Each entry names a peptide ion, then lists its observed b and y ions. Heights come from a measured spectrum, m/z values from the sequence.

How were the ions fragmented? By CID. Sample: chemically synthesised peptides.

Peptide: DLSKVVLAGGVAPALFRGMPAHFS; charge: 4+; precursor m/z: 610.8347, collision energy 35
229.12	0.02 "b2"
378.24	0.02 "b7^2"
413.76	0.05 "b8^2"
442.27	0.04 "b9^2"
444.25	0.24 "b4"
467.91	0.17 "y13^3"
470.78	0.12 "b10^2"
500.93	0.03 "y14^3"
520.31	0.43 "b11^2"
525.25	0.03 "y9^2"
538.95	0.08 "y16^3"
543.31	0.02 "b5"
555.83	0.16 "b12^2"
558.27	0.09 "y5"
562.62	0.05 "y17^3"
565.67	0.01 "b17^3"
581.79	0.03 "y10^2"
584.68	0.03 "b18^3"
600.32	0.03 "y18^3"
617.31	0.03 "y11^2"
628.36	0.03 "b19^3"
633.34	0.01 "y19^3"
642.38	0.06 "b6"
665.84	0.71 "y12^2"
666.36	1.00 "y20^3"
696.42	0.01 "b15^2"
701.36	0.59 "y13^2"
709.06	0.02 "y21^3"
730.07	0.01 "b22^3"
738.07	0.22 "y22^3"
746.33	0.02 "y7"
750.89	0.18 "y14^2"
755.47	0.14 "b7"
779.10	0.02 "b23^3"
779.40	0.29 "y15^2"
807.91	0.58 "y16^2"
826.50	0.12 "b8"
843.43	0.09 "y17^2"
876.51	0.02 "b18^2"
883.52	0.05 "b9"
940.55	0.20 "b10"
942.03	0.11 "b19^2"
1039.61	0.04 "b11"
1106.61	0.01 "y22^2"
1110.65	0.02 "b12"

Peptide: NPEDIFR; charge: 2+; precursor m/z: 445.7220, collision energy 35
175.12	0.05 "y1"
212.10	0.06 "b2"
322.19	0.18 "y2"
340.17	0.02 "y5^2"
341.15	0.04 "b3"
388.70	1.00 "y6^2"
435.27	0.07 "y3"
456.17	0.02 "b4"
550.30	0.18 "y4"
569.26	0.02 "b5"
679.34	0.16 "y5"
716.33	0.01 "b6"
776.39	0.02 "y6"

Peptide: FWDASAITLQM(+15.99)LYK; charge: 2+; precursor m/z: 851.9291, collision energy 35
310.18	0.07 "y2"
334.15	0.06 "b2"
423.26	0.05 "y3"
449.18	0.10 "b3"
520.22	0.08 "b4"
570.30	0.20 "y4"
592.32	0.01 "y10^2"
607.25	0.07 "b5"
678.29	0.19 "b6"
685.36	0.01 "y12^2"
698.35	0.42 "y5"
778.39	0.03 "y13^2"
791.37	0.36 "b7"
811.44	0.34 "y6"
892.42	0.10 "b8"
912.49	1.00 "y7"
1005.50	0.14 "b9"
1025.57	0.56 "y8"
1096.61	0.25 "y9"
1133.56	0.09 "b10"
1183.64	0.22 "y10"
1254.68	0.09 "y11"
1280.60	0.05 "b11"
1369.70	0.15 "y12"
1393.68	0.12 "b12"
1556.75	0.15 "b13"

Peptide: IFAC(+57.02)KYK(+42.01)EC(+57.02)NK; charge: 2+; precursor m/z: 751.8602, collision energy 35
261.16	0.15 "b2"
310.66	0.01 "b5^2"
332.20	0.06 "b3"
421.19	0.22 "y3"
477.25	0.03 "b7^2"
492.23	0.09 "b4"
506.25	0.04 "y7^2"
541.77	0.03 "b8^2"
550.23	0.27 "y4"
586.27	0.34 "y8^2"
620.32	0.10 "b5"
621.79	1.00 "b9^2"
678.81	0.06 "b10^2"
695.32	0.49 "y10^2"
720.33	0.47 "y5"
783.39	0.18 "b6"
883.40	0.72 "y6"
953.49	0.25 "b7"
1011.49	0.36 "y7"
1082.53	0.30 "b8"
1171.52	0.28 "y8"
1242.56	0.42 "y9"
1356.61	0.07 "b10"

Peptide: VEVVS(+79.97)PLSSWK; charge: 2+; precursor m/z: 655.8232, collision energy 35
229.12	0.40 "b2"
328.19	0.47 "b3"
420.22	0.01 "y3"
427.26	1.00 "b4"
492.23	0.02 "y8^2"
507.26	0.02 "y4"
541.77	0.06 "y9^2"
606.29	0.17 "y10^2"
717.39	0.04 "y6"
884.39	0.07 "y7"
983.46	0.06 "y8"
1082.53	0.04 "y9"

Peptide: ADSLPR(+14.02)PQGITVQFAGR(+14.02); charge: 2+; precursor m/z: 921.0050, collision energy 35
654.36	0.01 "b6"
727.91	0.03 "y13^2"
784.46	0.02 "y14^2"
792.44	0.02 "y7"
827.97	1.00 "y15^2"
879.47	0.02 "b8"
885.49	0.01 "y16^2"
905.52	0.03 "y8"
962.54	0.02 "y9"
1187.65	0.11 "y11"
1249.69	0.01 "b12"
1377.75	0.02 "b13"
1652.88	0.02 "b16"

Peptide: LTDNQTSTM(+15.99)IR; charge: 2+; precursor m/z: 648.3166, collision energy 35
215.14	0.06 "b2"
288.20	0.14 "y2"
312.16	0.05 "y5^2"
330.17	0.04 "b3"
426.72	0.04 "y7^2"
435.24	0.16 "y3"
444.21	0.10 "b4"
483.74	0.03 "y8^2"
536.29	0.35 "y4"
541.25	0.09 "y9^2"
572.27	0.27 "b5"
591.77	0.17 "y10^2"
623.32	0.69 "y5"
673.32	0.08 "b6"
724.37	1.00 "y6"
760.35	0.04 "b7"
852.42	0.21 "y7"
861.39	0.02 "b8"
966.47	0.15 "y8"
1008.43	0.03 "b9"
1081.49	0.29 "y9"
1121.51	0.06 "b10"
1182.54	0.02 "y10"

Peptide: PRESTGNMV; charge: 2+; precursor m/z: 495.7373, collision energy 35
249.13	0.15 "y2"
254.16	0.08 "b2"
286.15	0.03 "b5^2"
363.17	0.15 "y3"
371.68	0.31 "b7^2"
383.20	0.03 "b3"
420.19	0.07 "y4"
437.20	1.00 "b8^2"
447.21	0.07 "y8^2"
470.24	0.05 "b4"
521.24	0.02 "y5"
571.28	0.07 "b5"
608.27	0.01 "y6"
628.30	0.05 "b6"
737.31	0.03 "y7"
742.35	0.57 "b7"
873.39	0.17 "b8"
893.41	0.02 "y8"